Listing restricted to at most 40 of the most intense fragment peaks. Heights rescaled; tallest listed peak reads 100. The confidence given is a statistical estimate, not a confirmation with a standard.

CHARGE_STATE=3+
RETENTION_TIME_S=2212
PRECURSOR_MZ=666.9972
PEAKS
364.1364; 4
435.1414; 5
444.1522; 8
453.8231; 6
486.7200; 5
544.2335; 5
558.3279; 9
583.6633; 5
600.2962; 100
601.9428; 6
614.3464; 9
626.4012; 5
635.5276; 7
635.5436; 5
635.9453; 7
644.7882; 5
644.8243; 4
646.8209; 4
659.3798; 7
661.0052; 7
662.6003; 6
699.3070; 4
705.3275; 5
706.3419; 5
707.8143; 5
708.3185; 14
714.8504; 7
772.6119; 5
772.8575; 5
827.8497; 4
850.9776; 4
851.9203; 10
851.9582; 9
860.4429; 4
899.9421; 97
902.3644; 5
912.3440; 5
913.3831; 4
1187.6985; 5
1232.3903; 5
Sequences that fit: not identified
Precursor neutral mass: 1997.970 Da

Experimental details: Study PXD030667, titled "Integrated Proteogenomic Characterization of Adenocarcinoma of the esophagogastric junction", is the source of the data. The sample is from Homo sapiens. Protease for the digest: trypsin. Instrument: autoflex.